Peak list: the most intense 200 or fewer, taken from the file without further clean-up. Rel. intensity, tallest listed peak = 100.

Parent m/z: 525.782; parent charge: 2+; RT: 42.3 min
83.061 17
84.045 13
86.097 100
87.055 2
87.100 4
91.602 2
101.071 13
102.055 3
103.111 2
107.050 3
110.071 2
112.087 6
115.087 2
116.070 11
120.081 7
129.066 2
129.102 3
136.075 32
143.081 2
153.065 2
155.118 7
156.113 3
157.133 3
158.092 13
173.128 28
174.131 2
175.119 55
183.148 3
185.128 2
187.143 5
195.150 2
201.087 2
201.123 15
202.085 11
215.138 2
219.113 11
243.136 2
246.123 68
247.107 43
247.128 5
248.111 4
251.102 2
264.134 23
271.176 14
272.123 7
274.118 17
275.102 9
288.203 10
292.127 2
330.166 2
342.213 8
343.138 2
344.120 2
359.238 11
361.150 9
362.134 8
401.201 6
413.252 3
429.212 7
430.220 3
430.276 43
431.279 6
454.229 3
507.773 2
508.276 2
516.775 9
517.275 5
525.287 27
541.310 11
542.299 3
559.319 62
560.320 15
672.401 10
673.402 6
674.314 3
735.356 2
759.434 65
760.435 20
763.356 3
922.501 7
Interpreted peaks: imm E-18 84.045; imm L/I 86.097; imm L/I 13C 87.100; a1 101.071; imm E 102.055; imm R-17 112.087; AA-28 internal 115.087; imm Y 136.075; AA internal 143.081; AL-28 internal 157.133; y1-17 158.092; SI-28 internal 173.128; SI-28 internal 13C 174.131; y1 175.119; AL internal 185.128; EA internal 201.087; SI internal 201.123; YS internal 251.102; a2 264.134; y2-17 271.176; EAA internal 272.123; b2-18 274.118; b2-17 275.102; y2 288.203; b2 292.127; SIE internal 330.166; y3-17 342.213; y3 359.238; b3-18 361.150; b3-17 362.134; SIEA internal 401.201; y4-17 413.252; y4 430.276; y4 13C 431.279; precursor-18^2 516.775; precursor-18^2 13C 517.275; y5-18 541.310; y5-17 542.299; y5 559.319; y5 13C 560.320; y6 672.401; y6 13C 673.402; b6-18 674.314; y7 759.434; y7 13C 760.435; b7 763.356; y8 922.501
Proposed sequence: QYSIEAALR - confident, 99%
Modifications: none
Elemental formula: C46H75N13O15
Protein match: Envoplakin (EVPL, Q92817)
Position in protein: 1746-1754
Protein's organism: Homo sapiens
Residues the ladder does not order: none

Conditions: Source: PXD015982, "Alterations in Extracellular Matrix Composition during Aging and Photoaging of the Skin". The specimen is from Homo sapiens. Sample conditions: material: skin, inner arm (sun-protected). Enzyme: trypsin. Data acquired on LTQ Orbitrap Velos.